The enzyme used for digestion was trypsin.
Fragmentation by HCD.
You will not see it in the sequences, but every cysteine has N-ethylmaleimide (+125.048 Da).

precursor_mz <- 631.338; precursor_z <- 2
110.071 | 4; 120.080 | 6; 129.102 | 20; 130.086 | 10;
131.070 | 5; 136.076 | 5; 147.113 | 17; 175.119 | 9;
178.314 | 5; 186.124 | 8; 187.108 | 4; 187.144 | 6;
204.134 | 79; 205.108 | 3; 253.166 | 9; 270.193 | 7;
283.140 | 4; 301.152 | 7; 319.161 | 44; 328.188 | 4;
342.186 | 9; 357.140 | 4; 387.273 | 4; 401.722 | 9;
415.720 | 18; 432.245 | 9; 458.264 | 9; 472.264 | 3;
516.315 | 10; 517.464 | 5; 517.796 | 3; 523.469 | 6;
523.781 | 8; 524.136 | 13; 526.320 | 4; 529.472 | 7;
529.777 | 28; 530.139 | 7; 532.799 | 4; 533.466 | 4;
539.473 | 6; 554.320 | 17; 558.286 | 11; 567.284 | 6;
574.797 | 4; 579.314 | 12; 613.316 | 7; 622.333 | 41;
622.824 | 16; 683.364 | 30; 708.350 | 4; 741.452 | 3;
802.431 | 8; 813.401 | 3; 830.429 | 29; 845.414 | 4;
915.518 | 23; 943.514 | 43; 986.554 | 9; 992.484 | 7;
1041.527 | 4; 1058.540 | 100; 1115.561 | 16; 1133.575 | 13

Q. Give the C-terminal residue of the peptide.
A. K = lysine.

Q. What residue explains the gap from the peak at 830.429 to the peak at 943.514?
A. Measured gap 113.085 versus residue mass 113.084: a match to leucine or isoleucine (L/I).

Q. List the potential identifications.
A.
* IRFHEFIDGK - 99%

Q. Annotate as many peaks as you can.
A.
  110.07 imm H
  120.08 imm F
  129.10 y(1)-H2O
  130.09 y(1)-NH3
  147.11 y(1)
  186.12 y(2)-H2O
  187.11 y(2)-NH3
  204.13 y(2)
  253.17 b(2)-NH3
  270.19 b(2)
  301.15 y(3)-H2O
  319.16 y(3)
  342.19 b(5) 2+
  415.72 b(6) 2+
  432.25 y(4)
  472.26 b(7) 2+
  529.78 b(8) 2+
  554.32 b(4)
  558.29 b(9) 2+
  574.80 y(9) 2+
  579.31 y(5)
  622.33 precursor-H2O 2+
  622.82 precursor-NH3 2+
  683.36 b(5)
  708.35 y(6)
  802.43 a(6)
  813.40 b(6)-NH3
  830.43 b(6)
  845.41 y(7)
  915.52 a(7)
  943.51 b(7)
  992.48 y(8)
  1041.53 b(8)-NH3
  1058.54 b(8)
  1115.56 b(9)

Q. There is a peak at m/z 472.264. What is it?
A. For m/z 472.264, the assignment is b(7) 2+: the first 7 residues (IRFHEFI), charge 2+.